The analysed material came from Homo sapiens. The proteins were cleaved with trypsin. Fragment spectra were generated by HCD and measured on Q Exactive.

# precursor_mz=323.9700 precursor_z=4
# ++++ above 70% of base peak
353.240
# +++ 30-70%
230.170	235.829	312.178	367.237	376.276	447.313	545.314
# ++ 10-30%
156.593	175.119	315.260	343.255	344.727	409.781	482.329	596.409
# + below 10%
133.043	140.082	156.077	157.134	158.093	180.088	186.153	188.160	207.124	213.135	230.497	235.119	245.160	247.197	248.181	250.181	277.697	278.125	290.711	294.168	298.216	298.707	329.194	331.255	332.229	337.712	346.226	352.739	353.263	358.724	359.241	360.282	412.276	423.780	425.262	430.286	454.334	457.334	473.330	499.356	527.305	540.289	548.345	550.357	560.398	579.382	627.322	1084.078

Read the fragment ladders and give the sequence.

The precursor has m/z 323.9700 and charge 4+, which gives a neutral mass of 1291.851 Da.

The y-ion series, read from the C-terminus, with a start of 19.018 (water plus a proton):
y1 376.276: +357.258 = K(+229.16)
y2 447.313: +71.037 = A
y3 560.398: +113.085 = L/I
MH+ - last y ion: 732.46 = an unassigned stretch

b ladder, read from the N-terminal end, beginning with a proton (1.007):
b1 343.255: +342.248 = L/I with the terminal +229.16
b2 499.356: +156.101 = R
b3 596.409: +97.053 = P

b 596.409 plus y 560.398 differs from the neutral mass plus two protons by 137.06 = H

It matches (+229.16)-LRPHLAK(+229.16), which is 1291.849 Da by calculation. The steps do not tell L from I, so the letters chosen there are not shown by the ladders.

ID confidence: high, 99%
Interpreted peaks: y4⁴⁺ at 175.119, whole tag at 230.170, b4³⁺ at 245.160, b2²⁺ at 250.181, b3²⁺ at 298.707, a1 at 315.260, b1 at 343.255, b4-NH3²⁺ at 358.724, b4²⁺ at 367.237, y1 at 376.276, b5²⁺ at 423.780, y2-NH3 at 430.286, y2 at 447.313, b2-NH3 at 482.329, b2 at 499.356, y3 at 560.398, b3-NH3 at 579.382, b3 at 596.409